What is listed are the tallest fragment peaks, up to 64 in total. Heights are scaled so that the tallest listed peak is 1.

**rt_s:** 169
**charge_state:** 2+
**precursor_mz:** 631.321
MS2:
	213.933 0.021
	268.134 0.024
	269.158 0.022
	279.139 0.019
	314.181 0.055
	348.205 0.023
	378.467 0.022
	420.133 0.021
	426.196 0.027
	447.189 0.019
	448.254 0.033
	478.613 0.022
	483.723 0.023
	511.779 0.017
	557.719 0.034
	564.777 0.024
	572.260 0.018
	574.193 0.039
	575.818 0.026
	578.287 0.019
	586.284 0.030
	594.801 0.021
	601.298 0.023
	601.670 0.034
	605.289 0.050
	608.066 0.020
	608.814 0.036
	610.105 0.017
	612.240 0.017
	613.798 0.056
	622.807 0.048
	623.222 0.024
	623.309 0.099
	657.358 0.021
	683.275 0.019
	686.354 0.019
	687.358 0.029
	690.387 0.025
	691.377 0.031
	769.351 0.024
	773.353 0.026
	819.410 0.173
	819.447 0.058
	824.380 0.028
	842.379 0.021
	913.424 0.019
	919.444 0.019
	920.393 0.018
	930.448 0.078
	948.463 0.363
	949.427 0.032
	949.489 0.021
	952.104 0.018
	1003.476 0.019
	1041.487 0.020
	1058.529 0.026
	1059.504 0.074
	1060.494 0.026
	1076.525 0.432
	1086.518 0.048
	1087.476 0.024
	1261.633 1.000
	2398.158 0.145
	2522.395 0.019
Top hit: [+57.0215]-KQEELETATR
P(correct): 0.50
Also possible: K[+57.0215]QEELETATR (0.40)
Same sequence; the site is what is uncertain.
Protein: Glycerol-3-phosphate dehydrogenase, mitochondrial (Gpd2, Q64521) | Location: 588-597 | Measured neutral mass: 1260.627 Da
Peaks accounted for (best match):
y4 448.254
y6 690.387
y7 819.410
y8 948.463
y9 1076.525
b2 314.181
b4 572.260
y8-H2O 930.448
y9-H2O 1058.529
y9-NH3 1059.504
b3-NH3 426.196
precursor-NH3^2+ 622.807
precursor 1261.633

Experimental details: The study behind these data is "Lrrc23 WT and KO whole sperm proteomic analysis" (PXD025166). Sample organism: Mus musculus. The study asks how loss of LRRC23, a protein needed to stabilise the sperm axoneme, changes the sperm proteome. Whole sperm from Lrrc23 wild-type and knockout mice were compared by label-free proteomics, one run per genotype. Sample details: material: sperm; genotype: wild type; extract: urea lysate, trypsin digest. Enzyme: trypsin. Instrument used: timsTOF Pro.